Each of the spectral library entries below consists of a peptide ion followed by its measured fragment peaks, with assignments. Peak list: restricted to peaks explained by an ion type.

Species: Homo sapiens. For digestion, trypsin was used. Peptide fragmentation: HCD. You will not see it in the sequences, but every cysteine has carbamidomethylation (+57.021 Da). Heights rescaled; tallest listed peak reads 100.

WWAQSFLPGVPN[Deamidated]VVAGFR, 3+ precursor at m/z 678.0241
120.08/8 [Imm-F],
127.09/2 [int PG-28],
155.08/24 [int PG],
159.09/10 [Imm-W],
175.12/5 [y1],
185.09/5 [int PN[Deamidated]-28],
213.09/19 [int PN[Deamidated]],
235.11/2 [int SF],
254.15/12 [int PGV],
345.17/4 [a2],
348.20/2 [int SFL],
373.17/6 [b2],
379.21/8 [y3],
386.19/3 [int WAQ],
411.22/3 [int VPN[Deamidated]V],
430.74/28 [y8^2],
433.22/2 [y4-17],
444.20/2 [b3],
450.25/21 [y4],
549.32/22 [y5],
557.31/7 [y11^2],
572.26/3 [b4],
641.28/2 [b5-18],
648.38/29 [y6],
659.29/3 [b5],
763.41/19 [y7],
778.37/2 [a6],
788.35/2 [b6-18],
806.36/6 [b6],
860.47/100 [y8],
901.44/3 [b7-18],
919.45/8 [b7],
1016.56/6 [y10],
1073.52/5 [b9],
1113.61/18 [y11],
1172.58/3 [b10]
Assignment confidence: 99%

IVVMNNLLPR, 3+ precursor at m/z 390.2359
112.09/2 [Imm-R-17],
157.11/2 [y1-18],
158.09/8 [y1-17],
175.12/75 [y1],
185.17/37 [a2],
203.12/11 [int VM-28],
213.16/35 [b2],
229.09/5 [int NN],
231.12/7 [int VM],
246.09/6 [int MN],
254.16/8 [y2-18],
255.15/18 [y2-17],
272.17/100 [y2],
312.23/21 [b3],
342.18/6 [int NNL],
345.16/5 [int VMN],
360.13/4 [int MNN],
368.23/4 [y3-17],
385.26/87 [y3],
443.27/2 [b4],
498.34/14 [y4],
557.32/5 [b5],
612.39/2 [y5],
654.33/6 [b6-17],
671.36/4 [b6],
726.43/7 [y6],
840.44/2 [y7-17]
Assignment confidence: 99%

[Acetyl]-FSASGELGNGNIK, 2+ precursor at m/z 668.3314
102.05/5 [Imm-E],
120.08/19 [Imm-F],
129.10/39 [y1-18],
130.09/7 [y1-17],
131.08/5 [int SA-28],
147.11/20 [y1],
159.08/6 [int SA],
162.09/100 [a1],
171.11/5 [int LG],
249.12/38 [a2],
259.11/50 [b2-18],
260.20/13 [y2],
274.10/5 [int SGE],
277.12/28 [b2],
330.14/25 [b3-18],
348.16/13 [b3],
374.24/3 [y3],
431.26/9 [y4],
435.19/7 [b4],
474.20/7 [b5-18],
545.31/5 [y5],
602.33/35 [y6],
603.25/5 [b6-18],
621.26/7 [b6],
715.41/25 [y7],
901.47/41 [y9],
970.51/5 [y10-18],
988.50/58 [y10],
1059.54/58 [y11],
1146.58/30 [y12]
Assignment confidence: 99%

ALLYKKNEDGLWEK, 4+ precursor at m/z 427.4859
129.10/54 [y1-18],
130.09/19 [y1-17],
136.08/28 [Imm-Y],
147.11/30 [y1],
157.13/100 [a2],
159.09/49 [Imm-W],
185.13/47 [b2],
199.18/20 [int LL-28],
223.11/29 [y3-17^2],
227.18/7 [int LL],
231.62/6 [y3^2],
249.16/28 [int LY-28],
258.15/40 [y2-18],
276.16/24 [y2],
277.16/9 [int LY],
288.14/6 [int WE-28],
292.17/8 [int YK],
298.21/10 [b3],
316.13/13 [int WE],
445.21/6 [y3-17],
462.24/76 [y3],
470.58/9 [y11^3],
480.78/6 [b8^2],
508.27/53 [y12^3],
545.97/12 [y13^3],
546.30/15 [y13^3+i],
559.78/14 [y9^2],
566.81/8 [b10^2],
615.32/13 [y5-17],
623.83/34 [y10^2],
632.34/16 [y5],
696.35/8 [y11-18^2],
696.85/10 [y11-17^2],
705.36/43 [y11^2],
747.37/7 [y6],
761.90/8 [y12^2],
762.40/9 [y12^2+i],
990.45/11 [y8],
1100.54/5 [y9-18],
1118.55/10 [y9]
Assignment confidence: 99%